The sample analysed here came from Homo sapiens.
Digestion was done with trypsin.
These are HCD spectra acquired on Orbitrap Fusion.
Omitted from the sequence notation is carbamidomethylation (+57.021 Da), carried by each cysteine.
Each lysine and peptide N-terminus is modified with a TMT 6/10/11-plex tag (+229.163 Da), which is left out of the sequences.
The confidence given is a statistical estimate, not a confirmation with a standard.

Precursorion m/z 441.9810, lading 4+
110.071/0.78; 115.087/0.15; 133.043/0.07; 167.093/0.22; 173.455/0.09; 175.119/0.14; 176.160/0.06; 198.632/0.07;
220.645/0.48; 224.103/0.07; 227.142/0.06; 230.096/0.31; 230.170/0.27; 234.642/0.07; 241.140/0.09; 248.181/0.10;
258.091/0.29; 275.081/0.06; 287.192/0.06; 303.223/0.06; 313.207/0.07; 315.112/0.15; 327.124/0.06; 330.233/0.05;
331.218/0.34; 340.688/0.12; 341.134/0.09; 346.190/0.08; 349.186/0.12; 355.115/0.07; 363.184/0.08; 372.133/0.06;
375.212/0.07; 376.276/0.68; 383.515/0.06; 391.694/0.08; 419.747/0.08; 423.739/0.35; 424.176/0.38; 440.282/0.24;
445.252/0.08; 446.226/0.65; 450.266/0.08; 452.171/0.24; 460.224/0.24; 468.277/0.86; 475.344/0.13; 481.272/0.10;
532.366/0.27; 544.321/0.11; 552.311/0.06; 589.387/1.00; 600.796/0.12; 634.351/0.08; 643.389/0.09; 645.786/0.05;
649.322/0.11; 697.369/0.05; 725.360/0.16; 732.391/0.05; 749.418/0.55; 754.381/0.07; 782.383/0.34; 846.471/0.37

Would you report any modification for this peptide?
No, none.

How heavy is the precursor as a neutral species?
It comes to 1763.895 Da, via (m/z − 1.00728) × 4.

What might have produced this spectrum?
THPCGHPCGGVK
ID confidence: 99%

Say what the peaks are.
  589.387 y4
  468.277 b2
  110.071 Imm-H
  376.276 y1
  749.418 y5
  846.471 y6
  423.739 y6++
  331.218 b1
  782.383 b5
  230.096 int PC-CO
  258.091 int PC
  532.366 y3
  230.170 cleaved tag
  460.224 b6++
  440.282 a2
  452.171 int HPCG
  725.360 b4
  315.112 int PCG
  475.344 y2
  600.796 y9++
  649.322 y10++
  391.694 b5++
  450.266 b2-H2O
  363.184 b4++
  355.115 int CGH
  234.642 b2++
  375.212 y5++
  133.043 Imm-C(cam)
  754.381 a5
  303.223 a1
  275.081 int CGG
  372.133 int PCGG
  697.369 a4
  732.391 y5-NH3
  645.786 b10++